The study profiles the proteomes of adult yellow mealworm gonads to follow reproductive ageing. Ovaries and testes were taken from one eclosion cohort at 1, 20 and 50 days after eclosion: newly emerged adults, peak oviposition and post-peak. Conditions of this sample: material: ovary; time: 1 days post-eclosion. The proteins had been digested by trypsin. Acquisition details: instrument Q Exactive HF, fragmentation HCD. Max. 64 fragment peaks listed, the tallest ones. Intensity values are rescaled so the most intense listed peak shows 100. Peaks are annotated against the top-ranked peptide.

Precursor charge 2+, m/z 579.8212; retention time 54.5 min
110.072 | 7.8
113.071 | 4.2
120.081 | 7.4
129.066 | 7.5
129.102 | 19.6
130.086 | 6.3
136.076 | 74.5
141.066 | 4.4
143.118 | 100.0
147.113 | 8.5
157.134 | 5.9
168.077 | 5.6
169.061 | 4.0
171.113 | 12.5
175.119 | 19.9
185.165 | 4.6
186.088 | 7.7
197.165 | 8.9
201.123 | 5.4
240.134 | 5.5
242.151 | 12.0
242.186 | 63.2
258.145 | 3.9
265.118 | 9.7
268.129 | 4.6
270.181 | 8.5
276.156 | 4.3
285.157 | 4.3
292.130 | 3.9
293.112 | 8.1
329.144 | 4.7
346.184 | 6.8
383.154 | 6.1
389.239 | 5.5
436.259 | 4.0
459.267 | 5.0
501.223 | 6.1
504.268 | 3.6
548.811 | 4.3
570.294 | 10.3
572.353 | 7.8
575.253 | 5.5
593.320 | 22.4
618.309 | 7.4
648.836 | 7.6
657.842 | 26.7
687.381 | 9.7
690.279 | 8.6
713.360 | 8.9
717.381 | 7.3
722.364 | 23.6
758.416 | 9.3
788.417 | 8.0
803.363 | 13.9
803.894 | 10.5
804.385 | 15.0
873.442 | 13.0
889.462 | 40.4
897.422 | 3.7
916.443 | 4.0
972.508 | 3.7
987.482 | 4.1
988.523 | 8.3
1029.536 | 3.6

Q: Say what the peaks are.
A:
m/z 147.11: y1
m/z 276.16: y2
m/z 389.24: y3
m/z 504.27: y4
m/z 618.31: y5
m/z 717.38: y6
m/z 788.42: y7
m/z 889.46: y8
m/z 988.52: y9
m/z 171.11: b1
m/z 270.18: b2
m/z 129.10: y1-H2O
m/z 130.09: y1-NH3
m/z 258.15: y2-H2O
m/z 143.12: a1
m/z 242.19: a2
m/z 285.16: AVN internal
m/z 329.14: VND internal

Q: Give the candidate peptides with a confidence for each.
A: (+57.02)-LVTAVNDIEK [very likely, 90%]

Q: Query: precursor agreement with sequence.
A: Against the calculated m/z of 579.8219, the error is -1.2 ppm.